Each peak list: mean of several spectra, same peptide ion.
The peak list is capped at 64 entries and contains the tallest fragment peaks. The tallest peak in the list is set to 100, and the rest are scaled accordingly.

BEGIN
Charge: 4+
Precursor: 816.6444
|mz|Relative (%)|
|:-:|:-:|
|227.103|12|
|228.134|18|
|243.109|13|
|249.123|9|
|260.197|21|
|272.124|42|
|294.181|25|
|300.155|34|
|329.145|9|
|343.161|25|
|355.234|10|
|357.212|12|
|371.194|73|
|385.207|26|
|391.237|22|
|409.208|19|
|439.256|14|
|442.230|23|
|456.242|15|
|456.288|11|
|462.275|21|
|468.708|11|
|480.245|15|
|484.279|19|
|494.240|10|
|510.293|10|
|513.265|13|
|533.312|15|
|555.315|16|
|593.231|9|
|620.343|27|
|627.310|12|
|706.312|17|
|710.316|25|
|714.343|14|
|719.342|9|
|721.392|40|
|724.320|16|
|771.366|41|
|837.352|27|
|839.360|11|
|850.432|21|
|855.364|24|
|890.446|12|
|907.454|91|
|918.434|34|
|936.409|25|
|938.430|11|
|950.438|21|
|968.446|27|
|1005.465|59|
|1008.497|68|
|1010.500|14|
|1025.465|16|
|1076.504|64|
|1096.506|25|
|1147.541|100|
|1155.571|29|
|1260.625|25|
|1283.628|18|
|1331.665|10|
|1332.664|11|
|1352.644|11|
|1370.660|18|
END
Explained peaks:
mz,ion
260.197,y2
391.237,y3
462.275,y4
533.312,y5
620.343,y6
721.392,y7
850.432,y8
907.454,y9
1008.497,y10
1155.571,y11
1283.628,y13
1370.660,y14
724.320,b7
855.364,b8
968.446,b9
1025.465,b10
1096.506,b11
719.342,b14^2+
1352.644,y14-H2O
593.231,b6-H2O
706.312,b7-H2O
837.352,b8-H2O
950.438,b9-H2O
243.109,int. QN
249.123,int. FT
329.145,int. NVD
442.230,int. NVDL
Assignment: EAEGSHIMLGAQNVDLN(deam)LSGAFTGETSAAMLK
Probability correct: 0.75
Close rivals: EAEGSHIMLGAQN(deam)VDLNLSGAFTGETSAAMLK (confidence 0.20)
Positional isomers that this scan does not fully resolve.

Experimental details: The sample is from Escherichia coli. Fragmentation technique: HCD.